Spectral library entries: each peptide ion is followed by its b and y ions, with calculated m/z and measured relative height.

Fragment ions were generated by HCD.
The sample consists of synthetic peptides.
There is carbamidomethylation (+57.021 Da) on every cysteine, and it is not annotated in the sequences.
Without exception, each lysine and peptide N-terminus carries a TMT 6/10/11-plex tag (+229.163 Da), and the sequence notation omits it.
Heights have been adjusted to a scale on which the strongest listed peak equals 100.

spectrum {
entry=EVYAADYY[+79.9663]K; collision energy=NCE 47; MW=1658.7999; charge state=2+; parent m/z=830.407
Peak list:
[359.213, 100] [b1]
[376.276, 16] [y1]
[458.281, 39] [b2]
[619.305, 4] [y2]
[621.345, 21] [b3]
[692.382, 10] [b4]
[763.419, 2] [b5]
[782.369, 5] [y3]
[878.446, 9] [b6]
[897.396, 2] [y4]
}

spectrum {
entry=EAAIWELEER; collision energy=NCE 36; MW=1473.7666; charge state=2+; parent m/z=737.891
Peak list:
[175.119, 78] [y1]
[304.162, 95] [y2]
[359.213, 49] [b1]
[430.250, 30] [b2]
[501.287, 84] [b3]
[546.288, 38] [y4]
[614.371, 100] [b4]
[675.331, 11] [y5]
[800.450, 46] [b5]
[861.410, 24] [y6]
[929.493, 89] [b6]
[974.494, 22] [y7]
[1042.577, 24] [b7]
[1045.531, 22] [y8]
[1116.568, 51] [y9]
[1171.620, 32] [b8]
[1300.662, 22] [b9]
}

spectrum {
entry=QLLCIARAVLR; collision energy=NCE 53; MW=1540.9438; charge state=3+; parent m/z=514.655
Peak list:
[175.119, 60] [y1]
[288.203, 7] [y2]
[358.229, 100] [b1]
[387.271, 5] [y3]
[399.769, 1] [y7^2+]
[458.309, 15] [y4]
[471.313, 70] [b2]
[479.784, 1] [y8^2+]
[536.326, 1] [y9^2+]
[542.829, 9] [b7^2+]
[578.347, 1] [b8^2+]
[584.397, 29] [b3]
[744.428, 11] [b4]
[857.512, 1] [b5]
[928.549, 2] [b6]
[958.561, 1] [y8]
[1071.646, 1] [y9]
}

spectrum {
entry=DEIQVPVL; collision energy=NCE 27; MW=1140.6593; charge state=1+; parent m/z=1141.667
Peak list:
[328.223, 2] [y3]
[345.197, 2] [b1]
[474.240, 5] [b2]
[587.324, 9] [b3]
[715.382, 41] [b4]
[814.451, 100] [b5]
[911.504, 2] [b6]
[1010.572, 7] [b7]
}

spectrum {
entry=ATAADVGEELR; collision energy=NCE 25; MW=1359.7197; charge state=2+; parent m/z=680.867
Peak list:
[175.119, 16] [y1]
[288.203, 61] [y2]
[301.207, 20] [b1]
[402.255, 7] [b2]
[417.246, 15] [y3]
[473.292, 6] [b3]
[544.329, 5] [b4]
[546.288, 1] [y4]
[603.310, 3] [y5]
[659.356, 100] [b5]
[702.378, 92] [y6]
[758.425, 8] [b6]
[815.446, 2] [b7]
[817.405, 3] [y7]
[888.442, 3] [y8]
[944.489, 8] [b8]
[959.479, 3] [y9]
[1060.527, 6] [y10]
[1073.531, 20] [b9]
[1186.615, 4] [b10]
}

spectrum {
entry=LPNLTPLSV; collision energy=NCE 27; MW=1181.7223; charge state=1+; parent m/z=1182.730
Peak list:
[343.254, 28] [b1]
[415.255, 16] [y4]
[440.307, 1] [b2]
[516.303, 3] [y5]
[554.350, 7] [b3]
[667.434, 25] [b4]
[768.482, 100] [b5]
[840.483, 44] [y8]
[978.619, 13] [b7]
[1065.651, 13] [b8]
}

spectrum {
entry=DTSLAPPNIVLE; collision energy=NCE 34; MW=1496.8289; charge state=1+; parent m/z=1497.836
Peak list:
[261.145, 1] [y2]
[345.197, 7] [b1]
[446.245, 7] [b2]
[533.277, 30] [b3]
[646.361, 60] [b4]
[684.393, 4] [y6]
[717.398, 100] [b5]
[781.445, 66] [y7]
[814.451, 8] [b6]
[1025.547, 8] [b8]
[1138.631, 8] [b9]
[1237.699, 5] [b10]
[1350.783, 1] [b11]
}

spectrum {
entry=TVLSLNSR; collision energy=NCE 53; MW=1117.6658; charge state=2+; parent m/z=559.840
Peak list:
[175.119, 89] [y1]
[262.151, 24] [y2]
[331.218, 100] [b1]
[376.194, 8] [y3]
[430.286, 82] [b2]
[489.278, 5] [y4]
[543.370, 50] [b3]
[576.310, 7] [y5]
[630.402, 30] [b4]
[689.394, 5] [y6]
[743.486, 1] [b5]
[788.462, 3] [y7]
}

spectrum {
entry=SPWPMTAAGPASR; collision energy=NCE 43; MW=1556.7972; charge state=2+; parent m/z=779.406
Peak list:
[175.119, 45] [y1]
[262.151, 7] [y2]
[317.202, 100] [b1]
[414.255, 7] [b2]
[430.241, 13] [y4]
[487.262, 22] [y5]
[558.299, 13] [y6]
[600.334, 42] [b3]
[629.337, 19] [y7]
[730.384, 20] [y8]
[828.428, 6] [b5]
[861.425, 10] [y9]
[929.475, 6] [b6]
[958.477, 82] [y10]
[1000.512, 6] [b7]
[1071.549, 3] [b8]
[1128.571, 5] [b9]
[1144.557, 8] [y11]
[1241.609, 36] [y12]
[1383.693, 3] [b12]
}

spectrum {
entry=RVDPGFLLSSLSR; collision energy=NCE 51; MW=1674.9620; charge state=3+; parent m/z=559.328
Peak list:
[175.119, 23] [y1]
[193.639, 43] [b1^2+]
[243.174, 4] [b2^2+]
[262.151, 5] [y2]
[300.687, 100] [b3^2+]
[349.213, 2] [b4^2+]
[375.235, 3] [y3]
[377.724, 7] [b5^2+]
[386.271, 8] [b1]
[388.237, 1] [y7^2+]
[451.258, 7] [b6^2+]
[462.267, 5] [y4]
[485.340, 4] [b2]
[507.800, 3] [b7^2+]
[549.299, 15] [y5]
[600.367, 22] [b3]
[662.383, 8] [y6]
[754.441, 5] [b5]
[775.467, 2] [y7]
[901.509, 3] [b6]
[1076.610, 2] [y10]
}

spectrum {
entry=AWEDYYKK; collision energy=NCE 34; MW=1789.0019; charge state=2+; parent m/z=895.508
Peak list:
[301.207, 84] [b1]
[376.276, 51] [y1]
[487.287, 28] [b2]
[530.334, 74] [y4^2+]
[587.847, 16] [y5^2+]
[616.329, 32] [b3]
[652.369, 5] [y6^2+]
[707.874, 19] [b7^2+]
[731.356, 100] [b4]
[733.534, 33] [y2]
[745.408, 28] [y7^2+]
[894.419, 19] [b5]
[1057.483, 13] [b6]
[1059.660, 60] [y4]
[1174.687, 23] [y5]
[1303.730, 14] [y6]
[1414.741, 7] [b7]
[1489.809, 15] [y7]
}

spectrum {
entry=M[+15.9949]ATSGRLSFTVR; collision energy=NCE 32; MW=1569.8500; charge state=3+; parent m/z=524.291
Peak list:
[175.119, 100] [y1]
[274.187, 7] [y2]
[305.171, 3] [y5^2+]
[361.713, 3] [y6^2+]
[375.235, 12] [y3]
[377.206, 6] [b1]
[425.226, 25] [b6^2+]
[439.764, 5] [y7^2+]
[448.243, 6] [b2]
[468.275, 9] [y8^2+]
[481.768, 4] [b7^2+]
[511.791, 31] [y9^2+]
[522.303, 23] [y4]
[525.284, 10] [b8^2+]
[549.290, 10] [b3]
[562.315, 11] [y10^2+]
[597.833, 63] [y11^2+]
[598.818, 23] [b9^2+]
[609.336, 57] [y5]
[636.322, 6] [b4]
[649.342, 50] [b10^2+]
[693.344, 4] [b5]
[698.876, 32] [b11^2+]
[722.420, 49] [y6]
}

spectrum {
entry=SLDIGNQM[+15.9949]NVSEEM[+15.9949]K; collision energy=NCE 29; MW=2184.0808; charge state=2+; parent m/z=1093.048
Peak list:
[317.202, 8] [b1]
[376.276, 17] [y1]
[430.286, 17] [b2]
[523.311, 17] [y2]
[545.313, 100] [b3]
[652.354, 17] [y3]
[658.397, 33] [b4]
[715.419, 8] [b5]
[829.462, 17] [b6]
[868.428, 33] [y5]
[957.520, 17] [b7]
[1081.540, 8] [y7]
[1104.556, 8] [b8]
[1317.667, 17] [b10]
[1527.698, 17] [y11]
[1640.782, 25] [y12]
}

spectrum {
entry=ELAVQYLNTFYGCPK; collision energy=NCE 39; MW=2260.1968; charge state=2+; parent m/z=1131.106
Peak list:
[359.213, 66] [b1]
[376.276, 23] [y1]
[472.297, 63] [b2]
[473.328, 97] [y2]
[543.334, 100] [b3]
[633.359, 13] [y3]
[642.402, 52] [b4]
[690.381, 29] [y4]
[770.461, 58] [b5]
[853.444, 18] [y5]
[933.524, 28] [b6]
[1000.512, 9] [y6]
[1046.608, 12] [b7]
[1101.560, 7] [y7]
[1160.651, 9] [b8]
[1215.603, 7] [y8]
[1261.699, 3] [b9]
[1328.687, 4] [y9]
[1408.767, 1] [b10]
[1491.750, 3] [y10]
[1571.831, 1] [b11]
[1619.809, 1] [y11]
}